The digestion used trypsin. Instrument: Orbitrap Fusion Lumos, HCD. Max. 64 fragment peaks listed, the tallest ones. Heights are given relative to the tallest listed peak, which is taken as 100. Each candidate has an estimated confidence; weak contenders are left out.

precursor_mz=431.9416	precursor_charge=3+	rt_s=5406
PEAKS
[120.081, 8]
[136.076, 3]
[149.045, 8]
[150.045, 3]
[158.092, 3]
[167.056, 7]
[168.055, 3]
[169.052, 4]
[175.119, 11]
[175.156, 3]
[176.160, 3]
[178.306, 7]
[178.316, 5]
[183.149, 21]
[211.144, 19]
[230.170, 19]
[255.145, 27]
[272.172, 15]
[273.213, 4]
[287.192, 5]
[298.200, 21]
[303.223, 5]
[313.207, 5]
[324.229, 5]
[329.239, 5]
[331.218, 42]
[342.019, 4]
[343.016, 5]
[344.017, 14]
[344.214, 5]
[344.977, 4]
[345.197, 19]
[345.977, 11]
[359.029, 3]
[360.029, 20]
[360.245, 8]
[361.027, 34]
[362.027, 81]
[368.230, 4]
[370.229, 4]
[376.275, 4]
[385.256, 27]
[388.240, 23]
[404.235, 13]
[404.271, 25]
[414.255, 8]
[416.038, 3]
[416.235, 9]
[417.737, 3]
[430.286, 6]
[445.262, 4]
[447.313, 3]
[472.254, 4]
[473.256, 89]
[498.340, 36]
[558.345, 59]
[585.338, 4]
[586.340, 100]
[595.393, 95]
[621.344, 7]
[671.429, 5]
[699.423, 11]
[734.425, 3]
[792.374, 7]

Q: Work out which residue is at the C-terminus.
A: Residue: arginine (R).

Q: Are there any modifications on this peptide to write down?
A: Yes. Reportable: a TMT 6/10/11-plex tag on the N-terminus.

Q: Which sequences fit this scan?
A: [TMT6plex]-DAGLLPLLPR - 0.99

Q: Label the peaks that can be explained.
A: y1-17 = 158.092, y1 = 175.119, internal-LP-28 = 183.149, internal-LP = 211.144, tag ion = 230.170, y2-17 = 255.145, y2 = 272.172, y5^2+ = 298.200, internal-LLP = 324.229, b1 = 345.197, y3-17 = 368.230, y3 = 385.256, a2 = 388.240, b2 = 416.235, a3 = 445.262, b3 = 473.256, y4 = 498.340, a4 = 558.345, b4 = 586.340, y5 = 595.393, a5 = 671.429, b5 = 699.423